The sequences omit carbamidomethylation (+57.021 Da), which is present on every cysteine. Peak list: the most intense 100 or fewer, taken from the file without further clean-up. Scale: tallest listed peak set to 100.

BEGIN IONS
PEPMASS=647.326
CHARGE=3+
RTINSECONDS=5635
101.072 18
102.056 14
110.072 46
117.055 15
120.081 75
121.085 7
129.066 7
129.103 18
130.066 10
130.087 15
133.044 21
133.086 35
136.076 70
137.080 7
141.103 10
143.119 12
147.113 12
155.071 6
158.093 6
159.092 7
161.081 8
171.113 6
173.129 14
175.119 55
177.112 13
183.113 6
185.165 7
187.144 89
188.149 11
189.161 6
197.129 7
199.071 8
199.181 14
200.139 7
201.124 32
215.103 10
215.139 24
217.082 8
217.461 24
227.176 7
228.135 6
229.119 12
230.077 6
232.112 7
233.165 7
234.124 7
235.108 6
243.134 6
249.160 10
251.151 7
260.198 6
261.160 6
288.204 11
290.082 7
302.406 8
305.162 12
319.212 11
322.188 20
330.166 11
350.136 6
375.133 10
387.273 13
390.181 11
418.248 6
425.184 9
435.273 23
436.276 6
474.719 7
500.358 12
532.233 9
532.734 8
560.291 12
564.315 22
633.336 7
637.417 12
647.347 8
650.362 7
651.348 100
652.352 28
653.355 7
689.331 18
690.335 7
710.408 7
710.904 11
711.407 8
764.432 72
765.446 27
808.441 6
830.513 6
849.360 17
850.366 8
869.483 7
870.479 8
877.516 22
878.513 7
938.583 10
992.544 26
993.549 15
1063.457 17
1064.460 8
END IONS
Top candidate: K(+114.04)M(+15.99)GLECVDILSELFR [0.99]
Modified residues: a diglycine remnant of ubiquitin on K1 and oxidation on M2; Molecular formula: C83H138N22O27S2; Explained intensity: 45%; Observed mass: 1938.956 Da; Order not fixed by the main ion series: K1-M2, G3-L4
Peak labels: 651.348 is y5; 120.081 is imm. F; 764.432 is y6; 175.119 is y1; 652.352 is y5 iso1; 992.544 is y8; 435.273 is y3; 877.516 is y7; 564.315 is y4; 133.044 is imm. C(cam); 322.188 is y2; 689.331 is b5; 1063.457 is b8; 849.360 is b6; 993.549 is y8 iso1; 102.056 is imm. E; 560.291 is b4; 305.162 is y2-NH3; 390.181 is b2; 330.166 is internal-LSE; 375.133 is internal-CVD; 425.184 is b6++; 532.233 is b8++; 532.734 is b8++ iso1; 1064.460 is b8 iso1; 850.366 is b6 iso1; 878.513 is y7 iso1; 121.085 is imm. F iso1; 690.335 is b5 iso1; 474.719 is b7++; 653.355 is y5 iso2; 633.336 is y5-H2O; 158.093 is y1-NH3; 418.248 is y3-NH3; 436.276 is y3 iso1

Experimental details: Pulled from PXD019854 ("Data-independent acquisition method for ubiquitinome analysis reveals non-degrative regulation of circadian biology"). The sample derives from Homo sapiens. Experimental condition: strain: U2OS; material: cells; treatment: MG132 (proteasome inhibitor); dose: 10 µM; time: 4 h; medium: DMEM with 10% fetal bovine serum; extract: diGly (K-ε-GG) antibody enrichment; fraction: pool P2. Proteins were cut into peptides with trypsin. How were the spectra acquired? On Q Exactive, using HCD.